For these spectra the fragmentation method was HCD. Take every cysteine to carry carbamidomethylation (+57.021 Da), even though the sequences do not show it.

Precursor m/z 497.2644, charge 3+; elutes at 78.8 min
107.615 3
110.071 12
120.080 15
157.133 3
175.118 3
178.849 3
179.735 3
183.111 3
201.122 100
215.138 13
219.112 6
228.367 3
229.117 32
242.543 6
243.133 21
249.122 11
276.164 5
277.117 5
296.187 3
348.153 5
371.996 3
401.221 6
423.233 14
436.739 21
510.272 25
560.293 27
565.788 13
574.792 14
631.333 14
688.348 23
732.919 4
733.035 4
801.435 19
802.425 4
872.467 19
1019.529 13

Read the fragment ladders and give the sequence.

Precursor: m/z 497.2644; charge: 3+; neutral mass: 1488.771 Da.

y-ion ladder, read starting at the C-terminus, from H2O plus a proton (19.018):
y1 175.118: +156.100 = R
y2 276.164: +101.046 = T
y3 423.233: +147.069 = F
y4 560.293: +137.060 = H
y5 688.348: +128.055 = Q
y6 801.435: +113.087 = L/I
y7 872.467: +71.032 = A
y8 1019.529: +147.062 = F
Beyond the last y ion, up to the whole peptide (MH+): 470.25 = a gap of unknown composition

b ladder (N-terminus first), start = proton (1.007):
b2 229.117: +228.110 = a mass that would fit D + L/I, or E + V, or M + P
b 802.425: +573.308 = a gap of unknown composition

The complement of y 1019.529 lies 242.14 from b 229.117: a mass that would fit E + L/I, or K + N

That gives [228.110][242.14]FALQHFTR; these steps do not settle the rest. Mass does not tell L from I, so L stands for either.

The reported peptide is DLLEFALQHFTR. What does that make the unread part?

The gap of 228.110 is DL, calculated 228.111.
The gap of 242.14 is LE, calculated 242.127.
The peptide's calculated mass is 1488.773 Da.

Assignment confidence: 99%
Peak labels: 175.118 y1, 276.164 y2, 423.233 y3, 560.293 y4, 688.348 y5, 801.435 y6, 401.221 y6++, 872.467 y7, 436.739 y7++, 1019.529 y8, 510.272 y8++, 574.792 y9++, 631.333 y10++, 229.117 b2, 802.425 b7, 565.788 y9-H2O++, 201.122 a2, 215.138 int(LE-CO), 219.112 int(FA), 243.133 int(LE), 249.122 int(FT), 277.117 int(EF), 348.153 int(EFA), 110.071 imm(H), 120.080 imm(F)